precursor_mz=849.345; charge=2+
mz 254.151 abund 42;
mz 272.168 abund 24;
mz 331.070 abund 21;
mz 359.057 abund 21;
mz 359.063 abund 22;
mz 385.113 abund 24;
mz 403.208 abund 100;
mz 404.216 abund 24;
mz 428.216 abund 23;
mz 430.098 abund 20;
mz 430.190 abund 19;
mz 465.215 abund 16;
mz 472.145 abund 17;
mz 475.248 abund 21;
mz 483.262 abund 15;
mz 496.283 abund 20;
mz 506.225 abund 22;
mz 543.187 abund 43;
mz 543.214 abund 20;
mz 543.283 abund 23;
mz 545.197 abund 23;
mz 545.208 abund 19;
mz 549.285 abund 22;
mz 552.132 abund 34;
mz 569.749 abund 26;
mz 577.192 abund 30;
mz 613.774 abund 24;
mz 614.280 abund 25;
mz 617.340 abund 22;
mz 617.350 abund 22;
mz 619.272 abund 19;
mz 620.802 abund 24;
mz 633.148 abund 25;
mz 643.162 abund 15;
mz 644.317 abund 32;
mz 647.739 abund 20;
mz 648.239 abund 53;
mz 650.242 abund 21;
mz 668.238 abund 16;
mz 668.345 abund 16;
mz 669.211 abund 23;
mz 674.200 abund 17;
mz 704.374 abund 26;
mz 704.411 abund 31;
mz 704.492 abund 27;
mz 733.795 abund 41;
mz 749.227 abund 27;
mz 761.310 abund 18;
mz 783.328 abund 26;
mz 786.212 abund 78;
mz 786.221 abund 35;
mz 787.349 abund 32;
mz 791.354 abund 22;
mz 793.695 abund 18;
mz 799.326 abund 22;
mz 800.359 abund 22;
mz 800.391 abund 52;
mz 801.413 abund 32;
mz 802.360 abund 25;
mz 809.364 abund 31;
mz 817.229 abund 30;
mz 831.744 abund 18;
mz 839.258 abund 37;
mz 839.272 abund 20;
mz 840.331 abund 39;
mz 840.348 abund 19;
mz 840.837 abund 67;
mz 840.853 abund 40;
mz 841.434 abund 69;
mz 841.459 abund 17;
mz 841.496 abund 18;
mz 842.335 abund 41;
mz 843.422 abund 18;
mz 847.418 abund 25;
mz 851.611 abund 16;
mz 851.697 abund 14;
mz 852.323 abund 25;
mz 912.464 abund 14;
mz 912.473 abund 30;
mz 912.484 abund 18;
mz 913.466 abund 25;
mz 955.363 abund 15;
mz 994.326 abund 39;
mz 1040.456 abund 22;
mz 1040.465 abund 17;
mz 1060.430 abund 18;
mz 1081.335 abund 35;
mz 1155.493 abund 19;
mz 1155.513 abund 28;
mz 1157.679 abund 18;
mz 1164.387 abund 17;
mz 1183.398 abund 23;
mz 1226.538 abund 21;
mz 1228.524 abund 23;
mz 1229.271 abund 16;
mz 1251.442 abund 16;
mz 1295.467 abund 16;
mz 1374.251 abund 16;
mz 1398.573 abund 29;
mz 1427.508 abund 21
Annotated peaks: 272.168 y2 | 331.070 a2 | 359.063 b2 | 403.208 y3 | 472.145 b3 | 543.187 b4 | 569.749 y9-17^2+ | 613.774 y10^2+ | 614.280 y10^2+ 13C | 617.340 y5 | 648.239 b10^2+ | 704.374 y6 | 783.328 y12-17^2+ | 786.212 b5 | 800.359 precursor-98^2+ | 839.258 b6-18 | 840.331 precursor-18^2+ | 840.837 precursor-17^2+ | 841.434 y7 | 912.473 y8 | 994.326 b7 | 1081.335 b8 | 1155.493 y9 | 1164.387 b9-18 | 1226.538 y10 | 1295.467 b10
Candidate: DY[+79.9663]IAY[+79.9663]AHSTIMPR, 99%
PTMs: phosphorylation on Y2 and phosphorylation on Y5 | Chemical formula: C69H106N18O26P2S | Monoisotopic mass: 1696.6722 Da | Bond coverage: 9 of 12 | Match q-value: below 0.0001 | From protein: DNA replication licensing factor MCM4 (MCM4, P33991) | Location: 689-701 | Organism: Homo sapiens | Precursor neutral mass: 1696.675 Da | Residues the ladder does not order: D1-Y2, T9-I10, P12-R13

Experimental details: The biological material was derived from Homo sapiens. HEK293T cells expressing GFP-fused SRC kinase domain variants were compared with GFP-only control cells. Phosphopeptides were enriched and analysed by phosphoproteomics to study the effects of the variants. Sample conditions: strain: HEK293T; material: cell lysate; extract: TiO2 phosphopeptide enrichment. The digesting enzyme was trypsin.